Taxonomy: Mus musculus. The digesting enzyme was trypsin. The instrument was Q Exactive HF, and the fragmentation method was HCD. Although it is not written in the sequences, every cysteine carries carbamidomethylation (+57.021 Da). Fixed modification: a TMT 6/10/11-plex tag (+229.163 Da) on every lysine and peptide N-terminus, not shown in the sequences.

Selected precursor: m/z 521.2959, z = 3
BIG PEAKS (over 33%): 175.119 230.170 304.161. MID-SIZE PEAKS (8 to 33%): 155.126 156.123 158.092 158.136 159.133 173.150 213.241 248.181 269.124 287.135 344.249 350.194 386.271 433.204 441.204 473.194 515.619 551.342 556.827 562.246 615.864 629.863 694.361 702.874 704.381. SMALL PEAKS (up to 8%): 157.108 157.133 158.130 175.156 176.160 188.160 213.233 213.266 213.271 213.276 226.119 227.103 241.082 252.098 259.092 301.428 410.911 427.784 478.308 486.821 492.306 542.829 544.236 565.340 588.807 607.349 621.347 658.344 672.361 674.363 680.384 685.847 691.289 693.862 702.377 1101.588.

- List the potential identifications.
  RKQEEEER [99%]

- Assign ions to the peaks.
  157.108	y1-H2O
158.092	y1-NH3
175.119	y1
230.170	tag ion
241.082	int. EE-H2O
259.092	int. EE
287.135	y2-NH3
304.161	y2
386.271	b1
427.784	b3-NH3(2+)
433.204	y3
492.306	b4-NH3(2+)
515.619	parent-NH3(3+)
544.236	y4-H2O
556.827	b5-NH3(2+)
562.246	y4
565.340	b5(2+)
588.807	y7(2+)
621.347	b6-NH3(2+)
629.863	b6(2+)
691.289	y5

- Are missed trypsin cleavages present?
  2 altogether: after R1 and K2.

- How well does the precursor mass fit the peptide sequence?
  The calculated m/z equals 521.2948; accordingly, the error equals +2.1 ppm.

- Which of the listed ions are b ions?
  b1, b5 and b6.